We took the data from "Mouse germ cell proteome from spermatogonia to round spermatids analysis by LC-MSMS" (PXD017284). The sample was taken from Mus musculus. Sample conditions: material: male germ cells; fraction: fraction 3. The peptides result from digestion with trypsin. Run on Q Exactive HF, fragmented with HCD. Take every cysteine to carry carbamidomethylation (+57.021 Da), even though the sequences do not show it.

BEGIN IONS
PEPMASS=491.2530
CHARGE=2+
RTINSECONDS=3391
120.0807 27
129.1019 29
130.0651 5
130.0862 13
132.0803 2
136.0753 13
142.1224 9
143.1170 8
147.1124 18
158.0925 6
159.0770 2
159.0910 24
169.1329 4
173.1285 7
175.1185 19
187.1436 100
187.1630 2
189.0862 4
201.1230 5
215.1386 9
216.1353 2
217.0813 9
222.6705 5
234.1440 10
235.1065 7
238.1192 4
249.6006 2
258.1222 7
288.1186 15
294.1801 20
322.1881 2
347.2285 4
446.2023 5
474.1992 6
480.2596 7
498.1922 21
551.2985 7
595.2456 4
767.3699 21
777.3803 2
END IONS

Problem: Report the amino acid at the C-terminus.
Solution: Lysine (K).

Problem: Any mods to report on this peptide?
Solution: No reportable modification.

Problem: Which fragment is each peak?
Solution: 147.1124 y1+; 294.1801 y2+; 480.2596 y3+; 551.2985 y4+; 767.3699 y6+; 215.1386 b2+; 129.1019 y1-H2O+; 130.0862 y1-NH3+; 187.1436 a2+; 173.1285 int(IS-CO); 189.0862 int(SE-CO); 201.1230 int(IS); 217.0813 int(SE); 258.1222 int(AW); 288.1186 int(SEA); 474.1992 int(SEAW); 120.0807 imm F; 159.0910 imm W

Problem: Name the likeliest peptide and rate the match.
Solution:
1. TISEAWFK [almost certain]